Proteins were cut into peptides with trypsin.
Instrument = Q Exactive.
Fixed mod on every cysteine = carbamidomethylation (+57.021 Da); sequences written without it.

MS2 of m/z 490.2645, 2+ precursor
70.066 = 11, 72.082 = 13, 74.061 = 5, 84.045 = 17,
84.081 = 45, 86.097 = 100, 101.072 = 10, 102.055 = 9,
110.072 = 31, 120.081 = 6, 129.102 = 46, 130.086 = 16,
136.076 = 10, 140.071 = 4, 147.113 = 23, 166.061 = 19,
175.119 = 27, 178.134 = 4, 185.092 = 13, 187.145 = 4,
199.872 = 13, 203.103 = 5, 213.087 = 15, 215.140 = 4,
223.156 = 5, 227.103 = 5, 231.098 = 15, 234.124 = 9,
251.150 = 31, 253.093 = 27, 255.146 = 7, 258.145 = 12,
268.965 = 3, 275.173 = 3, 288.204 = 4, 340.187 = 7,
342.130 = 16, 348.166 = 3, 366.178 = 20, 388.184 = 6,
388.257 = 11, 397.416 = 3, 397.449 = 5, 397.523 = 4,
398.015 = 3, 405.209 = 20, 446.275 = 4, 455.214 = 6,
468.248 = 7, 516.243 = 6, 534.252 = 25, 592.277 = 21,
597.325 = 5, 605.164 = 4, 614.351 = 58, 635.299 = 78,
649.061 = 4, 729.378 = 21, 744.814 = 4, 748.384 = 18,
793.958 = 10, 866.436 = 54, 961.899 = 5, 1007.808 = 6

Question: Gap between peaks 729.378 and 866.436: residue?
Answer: The residue matching the gap of 137.058 is histidine (H), residue mass 137.059.

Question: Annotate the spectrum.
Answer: 70.066: immonium P | 84.045: immonium E-18 | 84.081: immonium K-17 | 86.097: immonium L/I | 101.072: immonium Q | 102.055: immonium E | 110.072: immonium H | 129.102: y1-18 | 130.086: y1-17 | 147.113: y1 | 185.092: internal DP-28 | 213.087: internal DP | 223.156: a2 | 227.103: internal PE | 251.150: b2 | 253.093: internal HD | 258.145: y2-17 | 275.173: y2 | 340.187: internal PEL | 342.130: internal DPE | 348.166: b3-18 | 366.178: b3 | 388.257: y3 | 455.214: internal DPEL | 468.248: internal PELQ | 592.277: b5 | 597.325: y5-17 | 614.351: y5 | 729.378: y6 | 866.436: y7

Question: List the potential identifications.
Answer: IHDPELQK [99%]

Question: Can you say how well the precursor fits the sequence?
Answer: The error is +1.0 ppm, given a calculated m/z of 490.2640.

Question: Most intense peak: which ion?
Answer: The signal at m/z 86.097 is annotated immonium L/I: the immonium ion of leucine or isoleucine.